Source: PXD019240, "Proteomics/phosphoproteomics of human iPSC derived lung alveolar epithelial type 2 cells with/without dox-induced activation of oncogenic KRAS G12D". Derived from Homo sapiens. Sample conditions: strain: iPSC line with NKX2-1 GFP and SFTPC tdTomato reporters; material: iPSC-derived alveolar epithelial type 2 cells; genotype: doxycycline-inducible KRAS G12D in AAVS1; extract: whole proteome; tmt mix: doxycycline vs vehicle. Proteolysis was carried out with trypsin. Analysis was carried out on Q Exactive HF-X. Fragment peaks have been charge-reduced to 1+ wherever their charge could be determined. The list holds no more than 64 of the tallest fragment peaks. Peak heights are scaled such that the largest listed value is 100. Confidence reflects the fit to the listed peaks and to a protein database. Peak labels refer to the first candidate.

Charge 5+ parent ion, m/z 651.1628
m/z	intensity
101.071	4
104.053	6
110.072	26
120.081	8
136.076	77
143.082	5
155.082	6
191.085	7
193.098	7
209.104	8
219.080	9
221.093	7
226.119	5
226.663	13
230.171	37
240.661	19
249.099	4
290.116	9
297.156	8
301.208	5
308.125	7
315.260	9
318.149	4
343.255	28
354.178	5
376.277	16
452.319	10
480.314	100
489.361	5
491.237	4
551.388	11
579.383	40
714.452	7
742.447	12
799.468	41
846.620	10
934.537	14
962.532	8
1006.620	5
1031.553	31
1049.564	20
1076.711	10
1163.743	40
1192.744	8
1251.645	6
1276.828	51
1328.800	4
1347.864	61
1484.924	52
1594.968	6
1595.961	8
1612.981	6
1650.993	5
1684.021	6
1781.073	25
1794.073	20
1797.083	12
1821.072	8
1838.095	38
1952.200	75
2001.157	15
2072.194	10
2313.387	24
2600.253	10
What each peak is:
- 376.277: y1
- 489.361: y2
- 846.620: y3
- 1076.711: y5
- 1163.743: y6
- 1276.828: y7
- 1347.864: y8
- 1484.924: y9
- 1612.981: y10
- 1684.021: y11
- 1781.073: y12
- 1838.095: y13
- 2001.157: y14
- 2072.194: y15
- 343.255: b1
- 480.314: b2
- 240.661: b2²⁺
- 579.383: b3
- 742.447: b4
- 799.468: b5
- 962.532: b6
- 1049.564: b7
- 1251.645: b9
- 1594.968: y10-H2O
- 1595.961: y10-NH3
- 1821.072: y13-NH3
- 1031.553: b7-H2O
- 315.260: a1
- 452.319: a2
- 551.388: a3
- 714.452: a4
- 934.537: a6
- 155.082: GP internal
- 191.085: SM-CO internal
- 193.098: YG-CO internal
- 209.104: HA internal
- 219.080: SM internal
- 221.093: YG internal
- 226.119: GPA internal
- 290.116: SMA internal
- 297.156: PAQ internal
- 308.125: GYS internal
- 354.178: GPAQ internal
- 101.071: Imm-Q
- 104.053: Imm-M
- 110.072: Imm-H
- 136.076: Imm-Y
- 230.171: intact tag
Top candidate: [TMT6plex]-IHVYGYSMAYGPAQHAISTEK[TMT6plex]IK[TMT6plex]
Confidence: confident
Runners-up: none close
Modifications: a TMT 6/10/11-plex tag on the N-terminus, a TMT 6/10/11-plex tag on K21 and a TMT 6/10/11-plex tag on K23 | Calculated mass: 3250.7781 Da | Intensity explained: 82% | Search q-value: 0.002 | Taxon: Homo sapiens